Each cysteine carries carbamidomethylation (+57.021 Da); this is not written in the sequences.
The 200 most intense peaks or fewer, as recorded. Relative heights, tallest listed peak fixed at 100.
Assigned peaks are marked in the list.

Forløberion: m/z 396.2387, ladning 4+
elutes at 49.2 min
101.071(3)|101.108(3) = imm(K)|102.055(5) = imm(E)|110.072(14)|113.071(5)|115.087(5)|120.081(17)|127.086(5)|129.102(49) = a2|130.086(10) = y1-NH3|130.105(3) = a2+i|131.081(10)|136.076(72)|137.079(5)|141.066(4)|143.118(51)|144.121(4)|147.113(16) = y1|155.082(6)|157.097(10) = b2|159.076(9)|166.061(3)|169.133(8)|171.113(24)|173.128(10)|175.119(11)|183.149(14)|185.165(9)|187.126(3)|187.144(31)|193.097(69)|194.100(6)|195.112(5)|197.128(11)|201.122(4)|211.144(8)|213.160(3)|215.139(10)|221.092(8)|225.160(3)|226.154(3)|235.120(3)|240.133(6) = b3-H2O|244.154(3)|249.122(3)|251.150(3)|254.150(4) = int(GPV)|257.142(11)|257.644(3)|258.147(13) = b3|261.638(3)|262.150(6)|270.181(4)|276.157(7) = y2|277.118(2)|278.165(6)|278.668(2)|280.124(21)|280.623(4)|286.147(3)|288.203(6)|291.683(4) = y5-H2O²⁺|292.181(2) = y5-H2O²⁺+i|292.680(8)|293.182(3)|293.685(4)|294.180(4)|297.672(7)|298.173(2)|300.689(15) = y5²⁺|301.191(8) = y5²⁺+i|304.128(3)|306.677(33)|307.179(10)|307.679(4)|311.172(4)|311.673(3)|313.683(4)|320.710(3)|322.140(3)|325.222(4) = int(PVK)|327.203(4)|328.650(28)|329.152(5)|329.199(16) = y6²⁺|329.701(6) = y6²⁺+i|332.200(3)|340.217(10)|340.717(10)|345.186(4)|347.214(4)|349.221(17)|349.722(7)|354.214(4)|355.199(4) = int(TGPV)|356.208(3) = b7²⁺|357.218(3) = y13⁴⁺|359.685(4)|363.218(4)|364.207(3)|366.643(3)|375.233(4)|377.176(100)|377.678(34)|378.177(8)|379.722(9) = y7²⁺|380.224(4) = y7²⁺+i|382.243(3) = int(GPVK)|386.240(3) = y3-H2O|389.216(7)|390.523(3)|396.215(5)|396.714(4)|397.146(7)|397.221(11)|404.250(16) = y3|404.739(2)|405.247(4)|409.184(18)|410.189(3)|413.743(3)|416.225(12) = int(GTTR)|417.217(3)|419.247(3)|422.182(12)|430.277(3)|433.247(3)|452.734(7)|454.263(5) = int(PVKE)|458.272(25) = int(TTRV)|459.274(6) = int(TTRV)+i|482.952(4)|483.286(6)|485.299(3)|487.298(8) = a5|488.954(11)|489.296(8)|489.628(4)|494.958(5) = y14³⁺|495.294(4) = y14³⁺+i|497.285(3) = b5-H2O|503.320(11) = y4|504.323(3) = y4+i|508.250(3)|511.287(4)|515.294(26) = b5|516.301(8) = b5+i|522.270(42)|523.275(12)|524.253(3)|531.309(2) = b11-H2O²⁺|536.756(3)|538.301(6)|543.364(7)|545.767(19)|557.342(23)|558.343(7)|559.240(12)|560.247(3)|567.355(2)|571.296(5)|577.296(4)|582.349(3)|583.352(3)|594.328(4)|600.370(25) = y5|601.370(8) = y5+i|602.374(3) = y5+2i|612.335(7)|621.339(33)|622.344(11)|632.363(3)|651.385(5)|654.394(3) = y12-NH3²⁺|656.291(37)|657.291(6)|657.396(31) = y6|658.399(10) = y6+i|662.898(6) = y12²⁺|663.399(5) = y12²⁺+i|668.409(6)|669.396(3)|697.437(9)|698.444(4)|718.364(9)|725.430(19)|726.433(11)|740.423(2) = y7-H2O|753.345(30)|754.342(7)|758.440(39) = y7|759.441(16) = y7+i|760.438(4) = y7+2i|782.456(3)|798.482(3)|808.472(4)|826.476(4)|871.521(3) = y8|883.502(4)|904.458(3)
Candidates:
1. VGTTRVPLTGPVKEK | 99%
Mods: none | Elemental formula: C70H124N20O21 | Monoisotopic mass: 1580.9250 Da | Precursor mass error: +0.4 ppm | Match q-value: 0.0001 | Protein match: Sarcoplasmic/endoplasmic reticulum calcium ATPase 1 (Atp2a1, Q8R429) | Residues: 530-544 | Species: Mus musculus | Precursor neutral mass: 1580.926 Da | Stretches of unproven order: T4-R5, V6-P7
Likely interfering peptide: GYTLPPHCSR, charge 3, m/z 396.53; its peaks: y1 175.119, b2 221.092, y2 262.150, b3 322.140, y3 422.182, y4 559.240, y5 656.291, y6 753.345

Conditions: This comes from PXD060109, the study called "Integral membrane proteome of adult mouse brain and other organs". This sample is of Mus musculus origin. Experimental condition: genotype: wild type; material: skeletal muscle; extract: integral membrane fraction (carbonate-extracted); time: adult. Protein digestion was performed with trypsin.